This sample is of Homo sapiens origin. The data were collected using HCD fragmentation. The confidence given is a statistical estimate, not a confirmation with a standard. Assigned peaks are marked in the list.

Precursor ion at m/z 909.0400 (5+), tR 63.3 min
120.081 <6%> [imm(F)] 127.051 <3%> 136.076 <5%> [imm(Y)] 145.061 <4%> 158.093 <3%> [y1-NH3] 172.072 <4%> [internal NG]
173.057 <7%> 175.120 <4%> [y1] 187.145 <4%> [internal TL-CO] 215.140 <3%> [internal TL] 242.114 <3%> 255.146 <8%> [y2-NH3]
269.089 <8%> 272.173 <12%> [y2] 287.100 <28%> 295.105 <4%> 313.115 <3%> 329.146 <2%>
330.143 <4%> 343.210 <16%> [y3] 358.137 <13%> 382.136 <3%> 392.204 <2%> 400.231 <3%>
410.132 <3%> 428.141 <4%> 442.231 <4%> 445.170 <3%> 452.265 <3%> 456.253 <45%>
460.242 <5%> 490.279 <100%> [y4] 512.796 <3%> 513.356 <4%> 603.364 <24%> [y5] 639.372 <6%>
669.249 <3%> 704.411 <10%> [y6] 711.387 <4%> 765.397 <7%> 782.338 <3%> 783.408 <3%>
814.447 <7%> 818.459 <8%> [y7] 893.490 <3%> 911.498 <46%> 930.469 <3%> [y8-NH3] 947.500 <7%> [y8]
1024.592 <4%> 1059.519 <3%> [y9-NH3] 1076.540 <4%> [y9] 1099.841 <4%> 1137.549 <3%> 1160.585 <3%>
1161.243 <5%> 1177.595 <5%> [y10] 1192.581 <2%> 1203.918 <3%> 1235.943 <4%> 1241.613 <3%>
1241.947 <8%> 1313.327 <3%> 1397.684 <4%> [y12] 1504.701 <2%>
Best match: RPFC[+57.0215]LKFNGIVEDFNYGTLLRLDC[+57.0215]SQGYTEENTIFAPR
Posterior probability: 0.90
Alternative assignments: -
Molecular formula: C203H306N54O61S2; Theoretical neutral mass: 4540.1944 Da; Precursor error: -6.8 ppm; Matched intensity: 45%; From protein: Protein PBDC1 (PBDC1, Q9BVG4); Protein's organism: Homo sapiens